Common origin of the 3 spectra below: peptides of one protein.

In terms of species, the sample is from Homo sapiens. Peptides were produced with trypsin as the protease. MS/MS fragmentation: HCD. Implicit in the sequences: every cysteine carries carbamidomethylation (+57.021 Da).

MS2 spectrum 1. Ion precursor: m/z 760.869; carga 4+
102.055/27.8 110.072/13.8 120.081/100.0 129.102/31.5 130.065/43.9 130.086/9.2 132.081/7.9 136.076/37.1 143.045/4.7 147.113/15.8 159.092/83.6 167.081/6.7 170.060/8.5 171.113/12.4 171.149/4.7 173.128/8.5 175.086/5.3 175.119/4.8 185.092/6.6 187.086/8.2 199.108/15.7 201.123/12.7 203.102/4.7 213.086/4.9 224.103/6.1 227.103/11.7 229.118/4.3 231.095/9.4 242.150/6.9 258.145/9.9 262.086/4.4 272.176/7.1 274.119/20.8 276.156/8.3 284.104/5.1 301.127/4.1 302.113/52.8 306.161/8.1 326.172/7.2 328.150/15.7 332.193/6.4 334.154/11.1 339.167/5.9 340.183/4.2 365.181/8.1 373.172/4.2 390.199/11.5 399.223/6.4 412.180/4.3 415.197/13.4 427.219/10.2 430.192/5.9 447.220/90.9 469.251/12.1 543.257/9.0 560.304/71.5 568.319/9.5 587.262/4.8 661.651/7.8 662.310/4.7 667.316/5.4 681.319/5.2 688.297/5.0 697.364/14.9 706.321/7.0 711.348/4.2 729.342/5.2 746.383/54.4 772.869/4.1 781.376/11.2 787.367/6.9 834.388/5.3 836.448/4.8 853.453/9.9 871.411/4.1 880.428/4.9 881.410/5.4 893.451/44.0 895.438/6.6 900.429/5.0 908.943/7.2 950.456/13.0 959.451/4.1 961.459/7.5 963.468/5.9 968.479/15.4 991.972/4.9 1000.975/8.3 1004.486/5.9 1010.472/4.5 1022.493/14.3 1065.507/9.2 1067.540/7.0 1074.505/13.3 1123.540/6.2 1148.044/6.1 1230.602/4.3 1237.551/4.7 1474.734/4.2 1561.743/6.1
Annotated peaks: 147.113: y1 +K, 276.156: y2 +E, 390.199: y3 +N, 447.220: y4 +G, 560.304: y5 +L, 746.383: y6 +W, 893.451: y7 +F, 1022.493: y8 +E, 1123.540: y9 +T, 302.113: b2 +N[+0.9840]W, 415.197: b3 +I, 543.257: b4 +Q, 706.321: b5 +Y, 681.319: b11^2, 1561.743: b13 +LS, 781.376: b13^2, 880.428: b15^2 +PT, 908.943: b16^2 +G, 1074.505: b19^2 +TTE, 1148.044: b20^2 +F, 129.102: y1-18, 130.086: y1-17, 258.145: y2-18, 373.172: y3-17, 430.192: y4-17, 365.181: y6-17^2, 1004.486: y8-18, 284.104: b2-18, 772.869: b13-17^2, 900.429: b16-17^2, 950.456: b17-18^2, 1000.975: b18-18^2, 1065.507: b19-18^2, 274.119: a2, 167.081: int. SP-18, 171.113: int. LG, 173.128: int. LS-28, 185.092: int. SP, 199.108: int. PT, 201.123: int. LS, 203.102: int. TT, 213.086: int. TE-18, 231.095: int. TE, 242.150: int. IQ, 306.161: int. FW-28, 334.154: int. FW, 399.223: int. LSPT, 102.055: imm E, 110.072: imm H, 120.081: imm F, 136.076: imm Y, 159.092: imm W
Possible peptides: {"N[+0.9840]WIQYKEGFGHLSPTGTTEFWLGNEK": "very high, 99%"}

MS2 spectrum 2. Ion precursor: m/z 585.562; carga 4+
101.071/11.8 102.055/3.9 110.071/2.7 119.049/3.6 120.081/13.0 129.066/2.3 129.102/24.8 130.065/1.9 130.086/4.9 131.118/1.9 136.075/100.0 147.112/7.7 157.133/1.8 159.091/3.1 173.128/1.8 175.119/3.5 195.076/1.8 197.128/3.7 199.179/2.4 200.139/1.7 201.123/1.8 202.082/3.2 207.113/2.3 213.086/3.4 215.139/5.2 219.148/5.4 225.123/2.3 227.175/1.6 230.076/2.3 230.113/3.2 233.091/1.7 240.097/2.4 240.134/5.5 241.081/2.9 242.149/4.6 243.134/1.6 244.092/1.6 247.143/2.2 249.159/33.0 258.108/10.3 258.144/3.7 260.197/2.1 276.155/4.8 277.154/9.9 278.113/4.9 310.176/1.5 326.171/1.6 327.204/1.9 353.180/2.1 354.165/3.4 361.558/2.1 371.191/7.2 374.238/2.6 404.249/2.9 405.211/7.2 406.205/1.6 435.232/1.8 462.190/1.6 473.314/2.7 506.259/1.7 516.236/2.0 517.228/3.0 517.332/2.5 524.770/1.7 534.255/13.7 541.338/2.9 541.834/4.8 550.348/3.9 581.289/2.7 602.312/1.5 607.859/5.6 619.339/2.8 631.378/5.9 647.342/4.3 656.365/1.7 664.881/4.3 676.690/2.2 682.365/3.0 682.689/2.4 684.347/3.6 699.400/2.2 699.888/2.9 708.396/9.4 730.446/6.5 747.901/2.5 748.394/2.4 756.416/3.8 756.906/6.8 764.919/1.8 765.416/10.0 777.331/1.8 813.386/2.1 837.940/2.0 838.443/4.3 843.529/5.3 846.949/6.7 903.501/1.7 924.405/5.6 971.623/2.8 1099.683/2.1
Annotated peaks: 147.112: y1 +K, 276.155: y2 +E, 404.249: y3 +K, 517.332: y4 +L, 631.378: y5 +N, 730.446: y6 +V, 843.529: y7 +I, 971.623: y8 +K, 1099.683: y9 +Q, 550.348: y9^2, 607.859: y10^2 +N[+0.9840], 664.881: y11^2 +N, 708.396: y12^2 +S, 765.416: y13^2 +N, 846.949: y14^2 +Y, 277.154: b2 +YL, 405.211: b3 +Q, 534.255: b4 +E, 647.342: b5 +I, 129.102: y1-18, 130.086: y1-17, 258.144: y2-18, 541.338: y9-18^2, 541.834: y9-17^2, 656.365: y11-17^2, 699.888: y12-17^2, 756.416: y13-18^2, 756.906: y13-17^2, 837.940: y14-18^2, 838.443: y14-17^2, 517.228: b4-17, 249.159: a2, 506.259: a4, 202.082: int. NS, 215.139: int. EI-28, 225.123: int. EI-18, 230.076: int. NN[+0.9840], 230.113: int. QE-28, 240.097: int. QE-18, 242.149: int. LQ, 243.134: int. EI, 244.092: int. N[+0.9840]Q, 258.108: int. QE, 278.113: int. YN, 327.204: int. IVN, 353.180: int. LQE-18, 371.191: int. LQE, 101.071: imm Q, 102.055: imm E, 136.075: imm Y
Possible peptides: {"YLQEIYNSNN[+0.9840]QKIVNLKEK": "high, 90%", "YLQEIYNSN[+0.9840]NQKIVNLKEK": "very low, 5%"}

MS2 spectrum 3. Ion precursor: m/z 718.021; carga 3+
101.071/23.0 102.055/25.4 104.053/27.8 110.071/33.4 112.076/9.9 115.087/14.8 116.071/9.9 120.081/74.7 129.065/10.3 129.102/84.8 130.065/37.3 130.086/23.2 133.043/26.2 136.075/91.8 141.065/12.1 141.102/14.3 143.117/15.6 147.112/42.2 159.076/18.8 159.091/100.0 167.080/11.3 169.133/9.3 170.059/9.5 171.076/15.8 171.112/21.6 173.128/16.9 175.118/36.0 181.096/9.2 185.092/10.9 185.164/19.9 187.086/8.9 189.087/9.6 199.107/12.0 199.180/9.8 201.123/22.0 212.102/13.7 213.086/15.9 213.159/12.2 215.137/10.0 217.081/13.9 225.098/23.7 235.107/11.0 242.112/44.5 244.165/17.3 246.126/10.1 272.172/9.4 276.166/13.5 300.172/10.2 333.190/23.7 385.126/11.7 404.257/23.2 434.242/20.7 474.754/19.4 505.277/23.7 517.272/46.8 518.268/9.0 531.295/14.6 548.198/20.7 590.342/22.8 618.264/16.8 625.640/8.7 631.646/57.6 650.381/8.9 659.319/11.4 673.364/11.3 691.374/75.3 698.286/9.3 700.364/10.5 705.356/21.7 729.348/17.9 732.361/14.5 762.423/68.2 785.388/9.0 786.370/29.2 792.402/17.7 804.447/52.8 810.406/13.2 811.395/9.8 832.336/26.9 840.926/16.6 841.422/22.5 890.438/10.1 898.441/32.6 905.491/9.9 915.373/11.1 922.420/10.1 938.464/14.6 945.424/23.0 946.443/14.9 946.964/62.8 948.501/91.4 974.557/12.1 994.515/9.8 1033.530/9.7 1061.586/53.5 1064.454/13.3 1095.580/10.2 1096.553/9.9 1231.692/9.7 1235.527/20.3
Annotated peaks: 175.118: y1 +R, 276.166: y2 +T, 404.257: y3 +K, 590.342: y4 +W, 762.423: y6 +AT, 948.501: y7 +W, 474.754: y7^2, 1061.586: y8 +I, 531.295: y8^2, 1231.692: y10 +GI, 673.364: y11^2 +N, 840.926: y14^2 +GYD, 898.441: y15^2 +N[+0.9840], 946.964: y16^2 +P, 631.646: y16^3, 159.076: b2 +AS, 141.065: b2-18, 242.112: b3-18, 517.272: int. TWKT, 548.198: int. PN[+0.9840]GYD, 136.075: imm Y, 159.091: imm W, 841.422: y14^2 13C
Possible peptides: {"ASTPN[+0.9840]GYDNGIIWATWKTR": "high, 90%", "ASTPNGYDN[+0.9840]GIIWATWKTR": "very low, 10%"}

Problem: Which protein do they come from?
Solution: Fibrinogen gamma chain (FGG, P02679).

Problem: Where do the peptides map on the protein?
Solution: YLQEIYNSNNQKIVNLKEK (135-153), NWIQYKEGFGHLSPTGTTEFWLGNEK (233-258), ASTPNGYDNGIIWATWKTR (383-401).

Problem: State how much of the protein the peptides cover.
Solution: That is 64 of 453 residues, so 14%.